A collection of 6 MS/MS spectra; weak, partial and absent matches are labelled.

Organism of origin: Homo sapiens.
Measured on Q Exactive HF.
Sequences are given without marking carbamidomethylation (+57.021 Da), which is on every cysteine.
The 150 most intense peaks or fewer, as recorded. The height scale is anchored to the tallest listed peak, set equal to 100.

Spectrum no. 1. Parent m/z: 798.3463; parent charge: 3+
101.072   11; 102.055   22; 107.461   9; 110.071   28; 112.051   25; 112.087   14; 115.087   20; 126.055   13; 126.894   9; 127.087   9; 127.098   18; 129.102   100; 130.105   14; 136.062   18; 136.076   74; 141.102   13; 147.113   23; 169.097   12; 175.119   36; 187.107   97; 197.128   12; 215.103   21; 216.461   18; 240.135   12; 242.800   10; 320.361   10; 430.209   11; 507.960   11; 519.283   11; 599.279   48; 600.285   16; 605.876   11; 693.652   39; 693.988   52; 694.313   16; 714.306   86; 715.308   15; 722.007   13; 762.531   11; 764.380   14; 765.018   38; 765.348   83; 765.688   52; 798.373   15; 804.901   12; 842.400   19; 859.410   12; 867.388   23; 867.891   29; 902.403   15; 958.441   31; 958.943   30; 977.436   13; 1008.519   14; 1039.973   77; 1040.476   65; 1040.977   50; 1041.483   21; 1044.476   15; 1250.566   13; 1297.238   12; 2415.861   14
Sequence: no peptide assigned

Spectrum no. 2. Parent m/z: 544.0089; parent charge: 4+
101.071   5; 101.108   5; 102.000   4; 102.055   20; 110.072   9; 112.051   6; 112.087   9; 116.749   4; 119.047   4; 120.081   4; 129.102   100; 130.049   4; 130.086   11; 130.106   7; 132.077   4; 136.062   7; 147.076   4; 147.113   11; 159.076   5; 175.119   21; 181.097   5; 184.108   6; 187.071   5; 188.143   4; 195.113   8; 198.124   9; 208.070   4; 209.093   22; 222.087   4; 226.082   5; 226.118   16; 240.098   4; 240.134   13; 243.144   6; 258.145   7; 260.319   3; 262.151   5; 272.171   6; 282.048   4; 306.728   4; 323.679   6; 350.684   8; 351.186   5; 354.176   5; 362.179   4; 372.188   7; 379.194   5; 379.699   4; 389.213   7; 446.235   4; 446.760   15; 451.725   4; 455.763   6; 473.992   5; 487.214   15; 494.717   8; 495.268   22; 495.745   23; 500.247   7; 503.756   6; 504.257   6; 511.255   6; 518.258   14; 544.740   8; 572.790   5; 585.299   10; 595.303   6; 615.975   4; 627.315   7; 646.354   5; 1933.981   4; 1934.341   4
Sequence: no peptide assigned

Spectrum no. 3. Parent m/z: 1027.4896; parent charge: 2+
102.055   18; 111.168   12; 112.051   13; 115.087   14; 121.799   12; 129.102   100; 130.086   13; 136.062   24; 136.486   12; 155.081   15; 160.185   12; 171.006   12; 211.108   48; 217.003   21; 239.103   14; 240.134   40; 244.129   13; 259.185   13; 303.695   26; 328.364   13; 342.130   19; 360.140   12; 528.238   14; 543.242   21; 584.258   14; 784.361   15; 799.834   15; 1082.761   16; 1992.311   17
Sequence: not identified

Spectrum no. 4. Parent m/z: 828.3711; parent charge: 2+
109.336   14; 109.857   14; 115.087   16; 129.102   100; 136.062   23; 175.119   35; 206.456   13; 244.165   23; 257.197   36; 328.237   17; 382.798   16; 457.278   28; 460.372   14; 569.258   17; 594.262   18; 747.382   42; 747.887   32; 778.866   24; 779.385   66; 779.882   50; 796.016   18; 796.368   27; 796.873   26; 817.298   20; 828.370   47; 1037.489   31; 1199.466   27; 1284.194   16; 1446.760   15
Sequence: unassigned

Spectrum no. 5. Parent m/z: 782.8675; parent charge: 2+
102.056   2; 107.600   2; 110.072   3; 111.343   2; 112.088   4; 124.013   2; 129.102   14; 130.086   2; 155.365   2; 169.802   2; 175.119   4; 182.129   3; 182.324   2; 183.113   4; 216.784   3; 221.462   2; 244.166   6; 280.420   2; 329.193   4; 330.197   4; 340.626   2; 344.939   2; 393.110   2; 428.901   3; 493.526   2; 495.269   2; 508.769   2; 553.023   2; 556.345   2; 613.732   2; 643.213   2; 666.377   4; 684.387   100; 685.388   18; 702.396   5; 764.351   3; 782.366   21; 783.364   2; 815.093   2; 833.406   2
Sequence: no confident match

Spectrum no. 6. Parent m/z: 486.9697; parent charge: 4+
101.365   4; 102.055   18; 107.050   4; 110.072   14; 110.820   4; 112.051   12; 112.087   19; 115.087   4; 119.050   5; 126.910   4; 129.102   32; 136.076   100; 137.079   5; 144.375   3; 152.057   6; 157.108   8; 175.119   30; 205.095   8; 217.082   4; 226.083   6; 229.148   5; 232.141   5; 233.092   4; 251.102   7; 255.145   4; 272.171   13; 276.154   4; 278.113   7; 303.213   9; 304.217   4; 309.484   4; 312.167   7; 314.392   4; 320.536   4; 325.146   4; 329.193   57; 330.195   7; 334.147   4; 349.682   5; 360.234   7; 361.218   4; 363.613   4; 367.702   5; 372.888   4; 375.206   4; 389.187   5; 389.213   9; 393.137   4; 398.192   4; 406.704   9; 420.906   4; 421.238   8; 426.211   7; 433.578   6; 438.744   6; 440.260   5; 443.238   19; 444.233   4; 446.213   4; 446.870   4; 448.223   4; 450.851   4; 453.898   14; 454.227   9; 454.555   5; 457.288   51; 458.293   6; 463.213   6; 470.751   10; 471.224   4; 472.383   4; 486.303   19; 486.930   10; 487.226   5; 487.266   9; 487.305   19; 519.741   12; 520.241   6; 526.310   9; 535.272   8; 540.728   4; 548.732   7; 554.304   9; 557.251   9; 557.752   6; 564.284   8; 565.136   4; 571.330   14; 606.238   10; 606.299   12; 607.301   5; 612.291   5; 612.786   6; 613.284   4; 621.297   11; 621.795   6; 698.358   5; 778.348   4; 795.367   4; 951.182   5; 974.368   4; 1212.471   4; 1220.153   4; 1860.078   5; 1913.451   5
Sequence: KRKASGS[+79.9663]ENEGDYNPGR
Probability correct: 55%
Other contenders: KRKAS[+79.9663]GSENEGDYNPGR, probability 40%
The doubt is over which residue is modified.
Source protein: DNA topoisomerase 2-beta (TOP2B, Q02880)
Fragment matches (first sequence): 102.055 (Imm-E), 112.087 (Imm-R-NH3), 136.076 (Imm-Y), 137.079 (Imm-Y M+1), 157.108 (y1-H2O), 175.119 (y1), 232.141 (y2), 312.167 (y3-NH3), 329.193 (y3), 330.195 (y3 M+1), 389.187 (b7-H2O^2), 393.137 (internal-DYN), 398.192 (b7^2), 426.211 (y4-NH3), 443.238 (y4), 444.233 (y4 M+1), 470.751 (b9-H3PO4^2), 519.741 (b9^2), 520.241 (b9^2 M+1), 535.272 (b10-H3PO4^2), 606.299 (y5), 607.301 (y5 M+1), 621.297 (b12-H3PO4^2), 621.795 (b12-H3PO4^2 M+1), 778.348 (y7)